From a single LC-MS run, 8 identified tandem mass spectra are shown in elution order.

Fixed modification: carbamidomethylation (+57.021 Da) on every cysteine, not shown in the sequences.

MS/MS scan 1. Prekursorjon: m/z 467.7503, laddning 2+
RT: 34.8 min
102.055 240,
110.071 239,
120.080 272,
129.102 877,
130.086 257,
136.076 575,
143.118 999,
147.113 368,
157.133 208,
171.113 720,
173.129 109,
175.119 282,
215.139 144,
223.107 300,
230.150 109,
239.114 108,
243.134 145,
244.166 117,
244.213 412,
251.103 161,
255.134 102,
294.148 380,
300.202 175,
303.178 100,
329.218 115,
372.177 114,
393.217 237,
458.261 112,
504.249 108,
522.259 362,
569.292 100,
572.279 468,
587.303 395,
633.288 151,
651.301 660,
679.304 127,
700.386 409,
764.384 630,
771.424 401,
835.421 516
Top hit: VAIEEVM(+15.99)K
Match confidence: near certain
Precursor error: +2.1 ppm
Ion assignments:
E immonium	102.055
y1-H2O	129.102
y1-NH3	130.086
a2	143.118
y1	147.113
b2	171.113
int. IE-CO	215.139
y2-CH4SO	230.150
int. IE	243.134
y2	294.148
y3-CH4SO	329.218
int. IEE	372.177
y3	393.217
y4-CH4SO	458.261
y4-H2O	504.249
y4	522.259
y5-CH4SO	587.303
y5-H2O	633.288
y5	651.301
y6-CH4SO	700.386
y6	764.384
y7-CH4SO	771.424
y7	835.421

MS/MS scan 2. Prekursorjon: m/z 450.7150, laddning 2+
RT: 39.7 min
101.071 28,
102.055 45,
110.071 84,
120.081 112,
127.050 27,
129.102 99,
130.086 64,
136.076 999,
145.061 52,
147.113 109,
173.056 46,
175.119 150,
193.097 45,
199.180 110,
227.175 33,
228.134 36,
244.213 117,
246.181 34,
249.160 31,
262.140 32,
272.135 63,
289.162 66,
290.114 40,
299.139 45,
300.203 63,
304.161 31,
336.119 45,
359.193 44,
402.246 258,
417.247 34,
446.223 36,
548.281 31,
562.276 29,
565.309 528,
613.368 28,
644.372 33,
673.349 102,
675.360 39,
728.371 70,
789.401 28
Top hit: DGYYLNR
Match confidence: near certain
Precursor error: +1.9 ppm
Ion assignments:
Y immonium	136.076
a2	145.061
b2	173.056
y1	175.119
int. LN	228.134
y2-NH3	272.135
y2	289.162
b3	336.119
y3	402.246
y4-NH3	548.281
y4	565.309
y5	728.371

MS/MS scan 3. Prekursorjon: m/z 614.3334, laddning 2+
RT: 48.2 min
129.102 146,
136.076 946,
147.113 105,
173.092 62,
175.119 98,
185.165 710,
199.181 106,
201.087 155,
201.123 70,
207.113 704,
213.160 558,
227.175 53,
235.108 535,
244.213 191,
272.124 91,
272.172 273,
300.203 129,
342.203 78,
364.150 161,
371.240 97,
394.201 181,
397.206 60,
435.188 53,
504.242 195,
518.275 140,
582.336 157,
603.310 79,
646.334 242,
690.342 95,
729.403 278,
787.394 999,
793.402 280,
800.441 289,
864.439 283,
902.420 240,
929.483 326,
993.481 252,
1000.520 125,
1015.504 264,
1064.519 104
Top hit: VLLDPSVGGNEK
Match confidence: near certain
Precursor error: +1.3 ppm
Ion assignments:
y1-H2O	129.102
y1	147.113
a2	185.165
b2	213.160
int. LLD	342.203
y8²⁺	394.201
y5	504.242
y6	603.310
y7	690.342
y8	787.394
y9	902.420
y10	1015.504
b11-NH3	1064.519
Probably mixed in: YAEAFQM(+15.99)VPR, 2+, precursor 614.30. Ions: y1 175.119, b2 235.108, y2 272.172, b3 364.150, y3 371.240, b4 435.188, y4 518.275, y5 646.334, y6 793.402, y7 864.439, y8 993.481

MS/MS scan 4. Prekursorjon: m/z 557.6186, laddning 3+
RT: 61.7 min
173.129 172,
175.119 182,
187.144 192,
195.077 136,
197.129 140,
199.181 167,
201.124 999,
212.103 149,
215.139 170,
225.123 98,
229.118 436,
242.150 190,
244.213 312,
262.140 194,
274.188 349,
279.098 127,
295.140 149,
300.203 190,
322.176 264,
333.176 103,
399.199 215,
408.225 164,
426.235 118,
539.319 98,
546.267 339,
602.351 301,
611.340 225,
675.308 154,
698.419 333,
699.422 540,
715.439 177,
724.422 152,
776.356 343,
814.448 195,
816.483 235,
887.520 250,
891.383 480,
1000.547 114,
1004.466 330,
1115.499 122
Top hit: NPTIIQLDTEFHDK
Match confidence: near certain
Precursor error: +1.7 ppm
Ion assignments:
b2-NH3	195.077
b2	212.103
y2	262.140
b3-H2O	295.140
y3	399.199
b4-H2O	408.225
b4	426.235
b5	539.319
y4	546.267
y5	675.308
y6	776.356
y7	891.383
y8	1004.466
y9-NH3	1115.499

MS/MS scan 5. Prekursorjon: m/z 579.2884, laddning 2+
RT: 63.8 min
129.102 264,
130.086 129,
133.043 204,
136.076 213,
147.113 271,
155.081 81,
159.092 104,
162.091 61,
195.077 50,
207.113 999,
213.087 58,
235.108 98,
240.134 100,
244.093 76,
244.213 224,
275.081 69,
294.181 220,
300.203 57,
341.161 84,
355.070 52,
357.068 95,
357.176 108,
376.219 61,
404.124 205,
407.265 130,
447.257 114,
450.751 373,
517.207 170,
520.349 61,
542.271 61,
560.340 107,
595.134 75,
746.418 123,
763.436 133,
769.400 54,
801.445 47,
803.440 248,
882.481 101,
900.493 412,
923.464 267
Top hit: SFCNEIIFK
Match confidence: near certain
Precursor error: +3.1 ppm
Ion assignments:
y1-H2O	129.102
y1-NH3	130.086
C(cam) immonium	133.043
y1	147.113
a2	207.113
b2	235.108
y2	294.181
int. NEI	357.176
int. CNE	404.124
y3	407.265
int. CNEI	517.207
y4	520.349
y6	763.436
y7	923.464
Probably mixed in: GSIPGWLAGTAK, 2+, precursor 579.32. Ions: y4 376.219, y5 447.257, y6 560.340, y7 746.418, y8 803.440, y9 900.493

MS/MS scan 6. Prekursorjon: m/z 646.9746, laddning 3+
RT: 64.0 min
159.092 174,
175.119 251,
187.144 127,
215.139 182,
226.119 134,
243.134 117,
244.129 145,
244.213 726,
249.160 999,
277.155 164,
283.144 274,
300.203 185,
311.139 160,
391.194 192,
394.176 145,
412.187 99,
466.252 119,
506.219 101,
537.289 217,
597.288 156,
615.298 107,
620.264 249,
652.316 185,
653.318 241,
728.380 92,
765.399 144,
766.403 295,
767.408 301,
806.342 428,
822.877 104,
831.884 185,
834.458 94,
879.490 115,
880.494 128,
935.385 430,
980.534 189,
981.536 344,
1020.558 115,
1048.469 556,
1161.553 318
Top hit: YIEEDKLLEWNDSER
Match confidence: near certain
Precursor error: +0.7 ppm
Ion assignments:
W immonium	159.092
y1	175.119
int. IE-CO	215.139
int. IE	243.134
int. DK	244.129
a2	249.160
b2	277.155
y3	391.194
y4	506.219
y5	620.264
y6	806.342
y13-H2O²⁺	822.877
y13²⁺	831.884
y7	935.385
y8	1048.469
y9	1161.553

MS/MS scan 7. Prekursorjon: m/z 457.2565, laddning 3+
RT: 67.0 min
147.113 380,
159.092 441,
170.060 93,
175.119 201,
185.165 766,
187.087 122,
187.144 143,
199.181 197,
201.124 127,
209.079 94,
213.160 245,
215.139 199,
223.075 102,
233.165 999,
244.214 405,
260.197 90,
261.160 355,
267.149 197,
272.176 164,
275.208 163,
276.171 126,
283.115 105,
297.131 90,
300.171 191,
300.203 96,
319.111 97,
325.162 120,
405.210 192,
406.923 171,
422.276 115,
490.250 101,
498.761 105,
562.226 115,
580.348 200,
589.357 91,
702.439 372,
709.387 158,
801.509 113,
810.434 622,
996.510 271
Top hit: FIIWTESAFKK
Match confidence: near certain
Precursor error: +2.5 ppm
Ion assignments:
y1	147.113
W immonium	159.092
a2	233.165
b2	261.160
int. IW-CO	272.176
y2	275.208
int. FK	276.171
int. IW	300.171
y3	422.276
y8-NH3²⁺	490.250
y8²⁺	498.761
y5	580.348
y6	709.387
y7	810.434
y8	996.510

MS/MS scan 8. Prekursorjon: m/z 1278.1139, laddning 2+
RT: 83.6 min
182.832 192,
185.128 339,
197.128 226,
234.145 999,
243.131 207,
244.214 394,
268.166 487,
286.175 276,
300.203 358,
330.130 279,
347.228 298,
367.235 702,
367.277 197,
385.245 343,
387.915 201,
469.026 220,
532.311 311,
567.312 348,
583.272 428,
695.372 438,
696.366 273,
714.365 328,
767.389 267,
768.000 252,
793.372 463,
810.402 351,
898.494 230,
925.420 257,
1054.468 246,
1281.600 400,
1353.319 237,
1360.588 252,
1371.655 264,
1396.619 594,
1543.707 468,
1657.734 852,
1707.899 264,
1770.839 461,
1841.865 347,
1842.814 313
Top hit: AITVAEEAINFDNLEDDYNAISK
Match confidence: near certain
Precursor error: +2.3 ppm
Ion assignments:
b2	185.128
y2	234.145
b3-H2O	268.166
b3	286.175
int. AEE	330.130
y3	347.228
b4-H2O	367.235
b4	385.245
y5	532.311
b6-H2O	567.312
y6	695.372
b7-H2O	696.366
b7	714.365
b8-H2O	767.389
y7-NH3	793.372
y7	810.402
b9	898.494
y8	925.420
y9	1054.468
y11	1281.600
b13-NH3	1371.655
y12	1396.619
y13	1543.707
y14	1657.734
y15	1770.839
y16	1841.865
b17-H2O	1842.814

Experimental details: Material from Entamoeba histolytica HM-1:IMSS was analysed. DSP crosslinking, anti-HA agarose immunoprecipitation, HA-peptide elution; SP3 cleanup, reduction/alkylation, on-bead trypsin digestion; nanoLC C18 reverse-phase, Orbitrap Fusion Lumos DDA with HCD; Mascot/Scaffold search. Experimental condition: strain: HM-1:IMSS; material: trophozoites; genotype: HA-EhRacM overexpression; treatment: DSP crosslinking; medium: BIS medium; extract: anti-HA co-immunoprecipitation eluate. Digestion protease: trypsin. The mass spectrometer used for acquisition was Orbitrap Fusion Lumos.